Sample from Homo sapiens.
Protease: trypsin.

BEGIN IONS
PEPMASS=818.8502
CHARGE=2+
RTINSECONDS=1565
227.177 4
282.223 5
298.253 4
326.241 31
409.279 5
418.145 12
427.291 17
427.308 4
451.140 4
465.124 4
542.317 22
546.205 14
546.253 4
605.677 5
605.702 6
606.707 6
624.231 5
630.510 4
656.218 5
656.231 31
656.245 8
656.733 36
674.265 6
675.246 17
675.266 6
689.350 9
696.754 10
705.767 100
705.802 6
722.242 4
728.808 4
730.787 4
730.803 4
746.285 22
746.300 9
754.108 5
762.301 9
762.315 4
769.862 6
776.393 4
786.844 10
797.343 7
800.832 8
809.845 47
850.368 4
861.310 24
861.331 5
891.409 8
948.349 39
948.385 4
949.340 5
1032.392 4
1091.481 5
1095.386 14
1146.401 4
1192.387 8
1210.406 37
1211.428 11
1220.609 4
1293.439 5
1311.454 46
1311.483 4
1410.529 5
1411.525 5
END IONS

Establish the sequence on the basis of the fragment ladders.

Given a precursor m/z of 818.8502 and a charge of 2+, the neutral mass equals 1635.686 Da.

y series from the C-terminal end, starting value H2O + H+ (19.018):
y 418.145: +399.127 = a gap that this step does not resolve
y 546.205: +128.060 = Q
y 675.246: +129.041 = E
y 746.285: +71.039 = A
y 861.310: +115.025 = D
y 948.349: +87.039 = S
y 1095.386: +147.037 = M(+15.99)
y 1210.406: +115.020 = D
y 1311.454: +101.048 = T
y 1410.529: +99.075 = V
What remains between the final y ion and the whole peptide (MH+)? 226.16 = tentatively L/I + L/I

The b-ion series, read from the N-terminus, with a start of 1.007 (one proton):
b2 227.177: +226.170 = tentatively L/I + L/I
b3 326.241: +99.064 = V
b4 427.291: +101.050 = T
b5 542.317: +115.026 = D
b6 689.350: +147.033 = M(+15.99)
b7 776.393: +87.043 = S
b8 891.409: +115.016 = D
b10 1091.481: +200.072 = a gap that fits A + E (order open)
(MH+ - H2O) less the final b ion: 527.20 = a gap that this step does not resolve

Result: [226.170]VTDM[Oxidation]SDAEQ[399.127], incomplete where a mass is shown.

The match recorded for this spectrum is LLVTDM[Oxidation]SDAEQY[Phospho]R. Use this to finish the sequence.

226.170: LL, 226.168 by calculation
399.127: Y[Phospho]R, 399.131 by calculation
The peptide's calculated mass is 1635.685 Da.

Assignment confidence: 99%
Annotated peaks: b2 at 227.177 | a3 at 298.253 | b3 at 326.241 | b4-H2O at 409.279 | y2 at 418.145 | b4 at 427.291 | int(DM[Oxidation]SD) at 465.124 | b5 at 542.317 | y3 at 546.205 | y9++ at 605.702 | y10-CH4SO++ at 624.231 | y10++ at 656.231 | y10++ isotope at 656.733 | y4 at 675.246 | b6 at 689.350 | y11-H2O++ at 696.754 | y11++ at 705.767 | y5 at 746.285 | y12++ at 762.301 | p-H3PO4++ at 769.862 | b7 at 776.393 | p-CH4SO++ at 786.844 | p-H2O++ at 809.845 | y6 at 861.310 | b8 at 891.409 | y7 at 948.349 | b10 at 1091.481 | y8 at 1095.386 | y9-CH4SO at 1146.401 | y9-H2O at 1192.387 | y9 at 1210.406 | y10-H2O at 1293.439 | y10 at 1311.454 | y11 at 1410.529 | y11 isotope at 1411.525